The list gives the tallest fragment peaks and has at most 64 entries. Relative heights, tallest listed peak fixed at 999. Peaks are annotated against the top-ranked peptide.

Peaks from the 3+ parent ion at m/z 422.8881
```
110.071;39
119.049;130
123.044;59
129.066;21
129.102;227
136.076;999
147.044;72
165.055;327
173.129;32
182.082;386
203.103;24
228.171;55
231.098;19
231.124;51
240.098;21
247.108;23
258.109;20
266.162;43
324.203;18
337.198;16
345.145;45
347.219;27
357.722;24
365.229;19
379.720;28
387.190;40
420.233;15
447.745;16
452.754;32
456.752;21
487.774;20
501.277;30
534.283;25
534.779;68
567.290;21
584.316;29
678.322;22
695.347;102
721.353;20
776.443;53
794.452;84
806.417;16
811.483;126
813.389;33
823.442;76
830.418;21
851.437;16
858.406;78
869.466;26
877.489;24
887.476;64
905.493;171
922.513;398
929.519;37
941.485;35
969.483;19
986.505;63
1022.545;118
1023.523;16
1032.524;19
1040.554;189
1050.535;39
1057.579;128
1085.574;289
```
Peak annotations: 182.08 -> y(1) | 345.15 -> y(2) | 228.17 -> b(2) | 365.23 -> b(3) | 794.45 -> b(7) | 922.51 -> b(8) | 1085.57 -> b(9) | 347.22 -> b(3)-H2O | 324.20 -> b(6)-H2O++ | 776.44 -> b(7)-H2O | 905.49 -> b(8)-NH3 | 452.75 -> b(8)-H2O++ | 534.28 -> b(9)-H2O++ | 534.78 -> b(9)-NH3++ | 1057.58 -> a(9) | 203.10 -> TE-CO internal | 231.10 -> TE internal | 240.10 -> EQ-H2O internal | 258.11 -> EQ internal | 266.16 -> KH internal | 337.20 -> HKA internal | 110.07 -> imm(H) | 136.08 -> imm(Y)
Proposed peptide: VKHKATEQYY, high
Monoisotopic mass: 1265.6404 Da
Share of listed intensity explained: 56%
Backbone bonds with an ion: 5 of 9
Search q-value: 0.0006
Taxon: Homo sapiens
Neutral mass: 1265.642 Da
Order not fixed by the main ion series: V1-K2, K4-E7

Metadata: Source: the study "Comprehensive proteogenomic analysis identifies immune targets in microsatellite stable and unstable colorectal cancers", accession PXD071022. Material from Homo sapiens was analysed. Sample conditions: material: primary tumor tissue (colon); clinical group: colorectal adenocarcinoma; extract: HLA class I peptides (W6/32 immunoprecipitation). No digest: the peptides were measured without adding a protease. Recorded on Orbitrap Ascend.